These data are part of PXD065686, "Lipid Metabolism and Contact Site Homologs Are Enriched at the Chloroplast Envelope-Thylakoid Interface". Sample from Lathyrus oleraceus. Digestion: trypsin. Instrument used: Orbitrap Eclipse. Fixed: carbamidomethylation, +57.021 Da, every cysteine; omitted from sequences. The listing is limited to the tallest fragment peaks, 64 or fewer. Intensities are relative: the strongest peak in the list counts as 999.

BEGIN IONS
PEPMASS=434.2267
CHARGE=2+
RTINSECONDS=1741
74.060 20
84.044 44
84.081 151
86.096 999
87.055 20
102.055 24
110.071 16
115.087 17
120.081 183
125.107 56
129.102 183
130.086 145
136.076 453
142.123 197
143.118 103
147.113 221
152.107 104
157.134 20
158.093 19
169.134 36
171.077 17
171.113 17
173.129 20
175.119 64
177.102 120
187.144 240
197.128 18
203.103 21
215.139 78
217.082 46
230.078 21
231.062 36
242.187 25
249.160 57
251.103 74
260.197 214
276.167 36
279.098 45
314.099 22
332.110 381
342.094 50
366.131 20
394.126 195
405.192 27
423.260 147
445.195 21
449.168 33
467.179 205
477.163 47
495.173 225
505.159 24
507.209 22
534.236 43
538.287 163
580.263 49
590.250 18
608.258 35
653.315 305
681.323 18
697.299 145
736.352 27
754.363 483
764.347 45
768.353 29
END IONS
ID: LTDDYIK - 0.99
Chemical formula: C39H62N8O14 | Calculated monoisotopic mass: 866.4385 Da | Precursor mass error: +0.3 ppm | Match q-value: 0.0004 | Species: Pisum sativum | Measured neutral mass: 866.439 Da | Residues the ladder does not order: none
Annotated peaks: 74.06 imm T; 84.08 imm K-NH3; 86.10 imm L/I; 129.10 y1-H2O; 130.09 y1-NH3; 136.08 imm Y; 147.11 y1; 187.14 a2; 197.13 b2-H2O; 215.14 b2; 217.08 int(TD); 231.06 int(DD); 242.19 y2-H2O; 251.10 int(DY-CO); 260.20 y2; 279.10 int(DY); 314.10 int(TDD-H2O); 332.11 int(TDD); 394.13 int(DDY); 423.26 y3; 445.20 b4; 495.17 int(TDDY); 507.21 int(DDYI); 538.29 y4; 580.26 a5; 590.25 b5-H2O; 608.26 b5; 653.32 y5; 736.35 y6-H2O; 754.36 y6